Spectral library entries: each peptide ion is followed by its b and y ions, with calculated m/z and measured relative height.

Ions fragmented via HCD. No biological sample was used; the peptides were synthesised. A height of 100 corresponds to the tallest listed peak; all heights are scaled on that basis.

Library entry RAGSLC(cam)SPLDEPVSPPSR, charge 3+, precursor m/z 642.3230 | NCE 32
175.119	4	y1
228.632	8	y4++
243.145	1	b5++
272.148	2	y5++
323.160	1	b6++
359.204	8	y3
366.677	3	b7++
370.208	27	y7++
372.199	4	b4
415.203	7	b8++
456.257	44	y4
471.745	2	b9++
485.283	12	b5
529.258	4	b10++
543.289	63	y5
593.780	3	b11++
597.312	5	y11++
642.357	29	y6
645.314	18	b6
732.346	56	b7
739.410	100	y7
868.452	15	y8
942.483	13	b9
983.479	23	y9
1057.510	29	b10
1096.563	4	y10
1186.552	27	b11
1193.616	4	y11
1280.648	1	y12

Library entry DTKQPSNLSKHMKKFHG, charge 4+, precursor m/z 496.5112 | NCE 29
173.092	5	b3++
213.098	12	y2
217.082	20	b2
237.121	2	b4++
285.648	6	b5++
329.164	12	b6++
345.177	12	b3
360.167	6	y3
367.196	4	b10+++
374.202	10	y6++
386.185	6	b7++
404.894	10	y10+++
442.727	38	b8++
442.908	8	y11+++
473.235	48	b4
488.262	32	y4
499.261	8	b13+++
504.270	60	y13+++
506.779	11	y8++
546.956	8	y14+++
550.291	91	b10++
570.288	4	b5
589.654	75	y15+++
606.837	60	y10++
616.357	9	y5
623.337	19	y16+++
657.320	6	b6
663.859	100	y11++
707.375	21	y12++
747.397	19	y6
748.388	6	b13++
755.901	34	y13++
771.363	14	b7
819.930	5	y14++
884.447	10	b8

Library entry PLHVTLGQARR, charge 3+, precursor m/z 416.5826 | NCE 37
175.119	85	y1
211.144	6	b2
265.662	2	y4++
274.663	2	b5++
294.172	7	y5++
331.220	2	y2
348.203	10	b3
350.714	17	y6++
401.238	79	y7++
450.772	100	y8++
519.302	33	y9++
530.316	5	y4
548.319	1	b5
575.844	9	y10++
587.337	17	y5
700.421	9	y6
801.469	20	y7
900.537	7	y8

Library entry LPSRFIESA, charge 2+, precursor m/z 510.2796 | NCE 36
177.087	57	y2
211.144	5	b2
301.176	12	b5++
306.130	1	y3
357.719	1	b6++
422.240	2	b7++
453.738	11	y8++
601.346	39	b5
714.430	15	b6
722.383	5	y6
809.415	51	y7
843.472	34	b7
906.468	100	y8
930.504	3	b8

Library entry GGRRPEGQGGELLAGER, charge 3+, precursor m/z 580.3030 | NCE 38
115.050	4	b2
175.119	75	y1
181.095	1	y3++
214.130	16	b4++
271.151	7	b3
273.156	2	y5++
304.162	4	y2
327.178	24	b6++
355.688	20	b7++
361.183	29	y3
419.718	5	b8++
427.252	6	b4
432.220	95	y4
448.228	5	b9++
476.739	9	b10++
541.260	100	b11++
545.304	89	y5
597.802	58	b12++
653.348	4	b6
654.344	41	b13++
656.828	2	y13++
658.388	45	y6
689.863	17	b14++
710.369	8	b7
718.374	21	b15++
734.879	7	y14++
782.895	20	b16++
787.431	13	y7
844.452	19	y8
901.474	38	y9
952.471	2	b10
1029.532	3	y10
1081.513	2	b11
1086.554	12	y11
1215.596	2	y12
1312.649	6	y13

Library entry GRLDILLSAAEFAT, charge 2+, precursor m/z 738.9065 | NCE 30
120.066	10	y1
191.103	12	y2
338.171	5	y3
391.250	4	b7++
434.766	10	b8++
442.241	9	b4
470.285	15	b9++
505.803	29	b10++
555.325	8	b5
570.325	11	b11++
668.409	20	b6
781.493	36	b7
868.525	18	b8
939.562	28	b9
1010.599	27	b10
1139.642	100	b11
1286.710	17	b12